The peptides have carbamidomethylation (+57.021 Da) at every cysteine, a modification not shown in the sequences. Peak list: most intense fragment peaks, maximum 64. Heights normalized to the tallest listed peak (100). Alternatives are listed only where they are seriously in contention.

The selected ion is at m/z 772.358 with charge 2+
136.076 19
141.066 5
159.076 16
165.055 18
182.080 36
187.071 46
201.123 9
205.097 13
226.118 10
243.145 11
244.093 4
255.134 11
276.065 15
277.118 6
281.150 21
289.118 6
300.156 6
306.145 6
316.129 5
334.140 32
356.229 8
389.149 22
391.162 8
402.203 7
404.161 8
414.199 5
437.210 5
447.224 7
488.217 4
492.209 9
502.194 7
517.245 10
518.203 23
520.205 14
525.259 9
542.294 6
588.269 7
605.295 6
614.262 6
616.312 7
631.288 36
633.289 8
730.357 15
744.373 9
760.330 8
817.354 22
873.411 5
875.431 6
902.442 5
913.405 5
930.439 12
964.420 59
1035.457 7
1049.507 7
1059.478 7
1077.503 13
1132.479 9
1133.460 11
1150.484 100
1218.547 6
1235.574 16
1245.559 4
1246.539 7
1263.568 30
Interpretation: GEFGEINKCDLVY
Reliability: 0.99
Calculated mass: 1542.7024 Da
Intensity explained: 64%
Cleavages seen: 10 of 12
Precursor neutral mass: 1542.701 Da
Order not fixed by the main ion series: G1-E2, N7-K8
Annotated peaks:
136.076 19 immonium Y
141.066 5 ?
159.076 16 a2
165.055 18 ?
182.080 36 y1
187.071 46 b2
201.123 9 ?
205.097 13 int FG
226.118 10 ?
243.145 11 int NK
244.093 4 ?
255.134 11 ?
276.065 15 int CD
277.118 6 int EF
281.150 21 y2
289.118 6 ?
300.156 6 int GEI
306.145 6 a3
316.129 5 b3-H2O
334.140 32 b3
356.229 8 int INK
389.149 22 int CDL
391.162 8 b4
402.203 7 ?
404.161 8 int KCD
414.199 5 int GEIN
437.210 5 ?
447.224 7 int FGEI
488.217 4 int CDLV
492.209 9 a5
502.194 7 b5-H2O
517.245 10 int KCDL
518.203 23 int NKCD
520.205 14 b5
525.259 9 ?
542.294 6 ?
588.269 7 ?
605.295 6 a6
614.262 6 ?
616.312 7 ?
631.288 36 ?
633.289 8 b6
730.357 15 ?
744.373 9 ?
760.330 8 ?
817.354 22 ?
873.411 5 ?
875.431 6 b8
902.442 5 ?
913.405 5 ?
930.439 12 ?
964.420 59 ?
1035.457 7 b9
1049.507 7 ?
1059.478 7 ?
1077.503 13 ?
1132.479 9 b10-H2O
1133.460 11 b10-NH3
1150.484 100 b10
1218.547 6 ?
1235.574 16 a11
1245.559 4 b11-H2O
1246.539 7 b11-NH3
1263.568 30 b11

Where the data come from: Taxon: Caenorhabditis elegans. Recorded for this sample: strain: syp-4::ha(ie29); gfp::cosa-1(meIs8); genotype: HA-tagged SYP-4, GFP-tagged COSA-1; material: meiotic nuclei from germline; time: young adult (48 hours after L1); medium: peptone-enriched nematode growth medium with E. coli OP50; treatment: bait: anti-HA antibody (SYP-4::HA); extract: anti-HA immunoprecipitation, in-gel digestion. Digestion protease: chymotrypsin.